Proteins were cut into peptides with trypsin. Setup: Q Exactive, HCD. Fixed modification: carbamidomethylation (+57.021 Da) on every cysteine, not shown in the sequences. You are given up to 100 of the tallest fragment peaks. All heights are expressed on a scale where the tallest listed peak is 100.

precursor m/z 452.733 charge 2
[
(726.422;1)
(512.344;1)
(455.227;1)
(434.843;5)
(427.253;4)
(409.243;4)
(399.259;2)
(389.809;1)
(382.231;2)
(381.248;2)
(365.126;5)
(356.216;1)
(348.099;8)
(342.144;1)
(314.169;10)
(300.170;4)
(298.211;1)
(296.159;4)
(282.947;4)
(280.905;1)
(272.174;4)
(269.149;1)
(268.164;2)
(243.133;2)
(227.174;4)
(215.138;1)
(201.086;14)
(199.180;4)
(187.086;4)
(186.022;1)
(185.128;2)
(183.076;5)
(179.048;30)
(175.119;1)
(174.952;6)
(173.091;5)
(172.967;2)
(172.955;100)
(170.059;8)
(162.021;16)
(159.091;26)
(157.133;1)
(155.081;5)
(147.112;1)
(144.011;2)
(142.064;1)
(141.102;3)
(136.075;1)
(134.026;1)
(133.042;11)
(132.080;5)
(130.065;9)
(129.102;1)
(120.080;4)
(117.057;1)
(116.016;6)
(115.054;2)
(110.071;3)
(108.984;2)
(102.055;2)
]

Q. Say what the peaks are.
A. {"y1 +C": 179.048, "y2 +W": 365.126, "b2 +EA": 201.086, "b3 +L": 314.169, "b4 +L": 427.253, "b6 +LW": 726.422, "b2-H2O": 183.076, "b3-H2O": 296.159, "b4-H2O": 409.243, "a1": 102.055, "a2": 173.091, "a4": 399.259, "internal ALL": 298.211, "C(cam) immonium": 133.042, "W immonium": 159.091}

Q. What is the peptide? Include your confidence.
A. EALLLWC (prob. 98%)

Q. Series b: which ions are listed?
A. b2, b3, b4 and b6.

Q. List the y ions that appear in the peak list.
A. y1 and y2.

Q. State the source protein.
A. Spectrin beta chain (Bma-unc-70, A0A1I9G2K0), residues 227 to 233; it is shared, with other genes numbering 1.